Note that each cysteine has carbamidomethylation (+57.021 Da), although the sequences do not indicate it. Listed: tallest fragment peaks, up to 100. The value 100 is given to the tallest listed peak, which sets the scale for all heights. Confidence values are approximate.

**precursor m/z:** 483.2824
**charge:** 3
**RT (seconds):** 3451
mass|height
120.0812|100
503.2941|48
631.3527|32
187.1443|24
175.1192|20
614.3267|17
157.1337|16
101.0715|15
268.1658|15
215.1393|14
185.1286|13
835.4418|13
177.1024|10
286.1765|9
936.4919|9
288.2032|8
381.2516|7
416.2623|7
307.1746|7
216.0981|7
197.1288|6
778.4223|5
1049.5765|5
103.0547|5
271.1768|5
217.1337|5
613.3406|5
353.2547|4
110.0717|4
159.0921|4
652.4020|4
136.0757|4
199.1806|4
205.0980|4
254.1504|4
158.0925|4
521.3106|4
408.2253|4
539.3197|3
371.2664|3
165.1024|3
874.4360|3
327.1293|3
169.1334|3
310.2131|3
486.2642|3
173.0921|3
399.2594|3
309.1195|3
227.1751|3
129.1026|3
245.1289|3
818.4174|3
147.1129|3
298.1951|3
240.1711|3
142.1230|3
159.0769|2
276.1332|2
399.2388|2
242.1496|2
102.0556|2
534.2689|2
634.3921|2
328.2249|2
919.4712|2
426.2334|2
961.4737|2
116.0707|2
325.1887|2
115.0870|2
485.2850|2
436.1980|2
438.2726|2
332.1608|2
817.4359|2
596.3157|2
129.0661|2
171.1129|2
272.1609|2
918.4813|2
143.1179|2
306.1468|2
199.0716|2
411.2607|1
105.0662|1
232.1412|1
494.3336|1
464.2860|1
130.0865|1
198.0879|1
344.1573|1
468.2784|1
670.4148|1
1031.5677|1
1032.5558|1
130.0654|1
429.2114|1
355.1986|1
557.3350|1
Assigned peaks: 175.1192 y1+ +R; 288.2032 y2+ +I; 416.2623 y3+ +Q; 503.2941 y4+ +S; 631.3527 y5+ +Q; 778.4223 y6+ +F; 835.4418 y7+ +G; 936.4919 y8+ +T; 1049.5765 y9+ +L; 185.1286 b2+ +LA; 286.1765 b3+ +T; 399.2594 b4+ +I; 670.4148 b7+ +LTG; 158.0925 y1-NH3+; 271.1768 y2-NH3+; 399.2388 y3-NH3+; 485.2850 y4-H2O+; 486.2642 y4-NH3+; 613.3406 y5-H2O+; 614.3267 y5-NH3+; 307.1746 y5-H2O++; 817.4359 y7-H2O+; 818.4174 y7-NH3+; 918.4813 y8-H2O+; 919.4712 y8-NH3+; 1031.5677 y9-H2O+; 268.1658 b3-H2O+; 381.2516 b4-H2O+; 494.3336 b5-H2O+; 652.4020 b7-H2O+; 157.1337 a2+; 371.2664 a4+; 159.0769 int. TG; 173.0921 int. AT; 177.1024 int. GF-CO; 187.1443 int. TI-CO; 197.1288 int. TI-H2O; 198.0879 int. QS-H2O; 199.1806 int. IL-CO; 205.0980 int. GF; 215.1393 int. TI; 216.0981 int. QS; 227.1751 int. IL; 242.1496 int. QI; 254.1504 int. LTG-H2O; 272.1609 int. LTG; 276.1332 int. FQ; 306.1468 int. TGF; 310.2131 int. TIL-H2O; 328.2249 int. TIL; 344.1573 int. QSQ; 101.0715 immonium Q; 120.0812 immonium F
Match: LATILTGFQSQIR (prob. 99%)
Modified residues: none; Molecular formula: C65H110N18O19; Error: +4.1 ppm; Intensity explained: 81%; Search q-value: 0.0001

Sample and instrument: The proteins had been digested by trypsin. Peptide fragmentation: HCD.